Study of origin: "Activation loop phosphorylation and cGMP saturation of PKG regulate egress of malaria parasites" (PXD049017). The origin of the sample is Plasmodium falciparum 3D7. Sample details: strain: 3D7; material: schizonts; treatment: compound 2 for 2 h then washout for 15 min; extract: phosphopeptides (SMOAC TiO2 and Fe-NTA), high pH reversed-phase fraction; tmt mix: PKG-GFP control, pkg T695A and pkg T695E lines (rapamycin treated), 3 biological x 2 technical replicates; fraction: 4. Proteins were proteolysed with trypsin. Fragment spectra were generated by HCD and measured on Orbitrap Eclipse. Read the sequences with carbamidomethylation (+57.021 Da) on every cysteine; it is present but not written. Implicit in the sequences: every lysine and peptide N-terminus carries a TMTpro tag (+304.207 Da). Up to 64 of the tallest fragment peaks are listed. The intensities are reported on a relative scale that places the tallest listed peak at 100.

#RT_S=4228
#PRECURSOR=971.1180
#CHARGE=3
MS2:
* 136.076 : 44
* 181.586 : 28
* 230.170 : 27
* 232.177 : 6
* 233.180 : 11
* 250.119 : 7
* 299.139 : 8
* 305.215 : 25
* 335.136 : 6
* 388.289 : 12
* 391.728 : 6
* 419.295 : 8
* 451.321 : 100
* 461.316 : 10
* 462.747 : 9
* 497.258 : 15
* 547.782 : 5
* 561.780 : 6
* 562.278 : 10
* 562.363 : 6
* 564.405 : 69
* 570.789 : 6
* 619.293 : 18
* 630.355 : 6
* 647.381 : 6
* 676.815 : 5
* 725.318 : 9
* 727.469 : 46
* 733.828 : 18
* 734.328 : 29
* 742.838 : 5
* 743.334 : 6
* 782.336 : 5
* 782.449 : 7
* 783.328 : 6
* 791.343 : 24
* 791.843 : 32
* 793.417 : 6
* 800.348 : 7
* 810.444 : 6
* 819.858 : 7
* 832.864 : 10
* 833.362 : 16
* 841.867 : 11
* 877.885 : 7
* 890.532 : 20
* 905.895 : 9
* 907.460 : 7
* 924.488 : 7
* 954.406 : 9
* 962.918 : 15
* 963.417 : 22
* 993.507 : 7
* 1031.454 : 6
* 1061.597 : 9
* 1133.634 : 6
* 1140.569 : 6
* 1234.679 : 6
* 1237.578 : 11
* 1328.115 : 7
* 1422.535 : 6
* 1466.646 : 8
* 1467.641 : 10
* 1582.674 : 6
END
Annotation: 451.321 is y1, 564.405 is y2, 727.469 is y3, 890.532 is y4, 1061.597 is y6, 461.316 is b1, 647.381 is b3, 810.444 is b4, 924.488 is b5, 462.747 is b5^2, 630.355 is b3-17, 793.417 is b4-17, 907.460 is b5-17, 993.507 is b6-98, 497.258 is b6-98^2, 561.780 is b7-98^2, 1237.578 is b8-98, 619.293 is b8-98^2, 1466.646 is b10-98, 733.828 is b10-98^2, 562.363 is a2, 782.449 is a4, 335.136 is internal GYN, 136.076 is Y immonium, 305.215 is intact tag, 734.328 is b10-98^2 iso1, 1467.641 is b10-98 iso1
Leading candidate: REGYNS[Phospho]EDNDNTAGNYYLK (prob. 99%)
Modifications: phosphorylation on S6 | Chemical formula: C109[13C]14H186N29[15N]4O46P | Precursor error: +0.1 ppm | Bonds covered: 9 of 18 | Protein: Polyadenylate-binding protein-interacting protein 1, putative (PF3D7_1107300, Q8IIS9) | Position in protein: 1064-1082 | Neutral mass: 2910.332 Da